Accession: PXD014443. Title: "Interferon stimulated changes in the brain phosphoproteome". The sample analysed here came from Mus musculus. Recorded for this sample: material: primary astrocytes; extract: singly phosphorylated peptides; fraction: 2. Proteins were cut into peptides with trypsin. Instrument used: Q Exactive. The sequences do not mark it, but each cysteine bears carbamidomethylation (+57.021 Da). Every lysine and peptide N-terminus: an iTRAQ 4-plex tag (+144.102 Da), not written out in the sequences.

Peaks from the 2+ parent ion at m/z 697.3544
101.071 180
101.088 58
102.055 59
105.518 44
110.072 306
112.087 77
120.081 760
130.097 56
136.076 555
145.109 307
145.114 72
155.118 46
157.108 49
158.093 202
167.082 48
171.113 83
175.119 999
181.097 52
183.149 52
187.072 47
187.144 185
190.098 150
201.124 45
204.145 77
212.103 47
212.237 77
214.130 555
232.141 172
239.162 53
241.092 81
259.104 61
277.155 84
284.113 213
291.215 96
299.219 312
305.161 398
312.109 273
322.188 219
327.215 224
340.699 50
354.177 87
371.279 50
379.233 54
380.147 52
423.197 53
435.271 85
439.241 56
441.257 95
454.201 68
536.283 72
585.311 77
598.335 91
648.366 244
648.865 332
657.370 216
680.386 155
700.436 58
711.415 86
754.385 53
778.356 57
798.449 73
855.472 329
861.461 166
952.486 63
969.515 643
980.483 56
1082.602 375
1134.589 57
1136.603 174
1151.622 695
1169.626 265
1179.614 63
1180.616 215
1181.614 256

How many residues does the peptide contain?
A total of 10 residues.

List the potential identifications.
S[Phospho]INGSLYIFR
Chance of being right: 99%

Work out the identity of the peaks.
y1 175.119; y2 322.188; y3 435.271; y4 598.335; y5 711.415; y6 798.449; y7 855.472; y8 969.515; y9 1082.602; b1 312.109; y1-H2O 157.108; y1-NH3 158.093; y2-NH3 305.161; y8-NH3 952.486; b2-H3PO4 327.215; b3-H3PO4 441.257; b5-H3PO4 585.311; b6-H2O 778.356; b7-H3PO4 861.461; a1 284.113; parent-H3PO4^2 648.366; int(SL) 201.124; int(NGS-H2O) 241.092; int(NGS) 259.104; int(LY) 277.155; imm R-NH3 112.087; imm F 120.081; imm Y 136.076; cleaved tag 145.109; parent-H3PO4^2 isotope 648.865

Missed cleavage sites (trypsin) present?
No, none.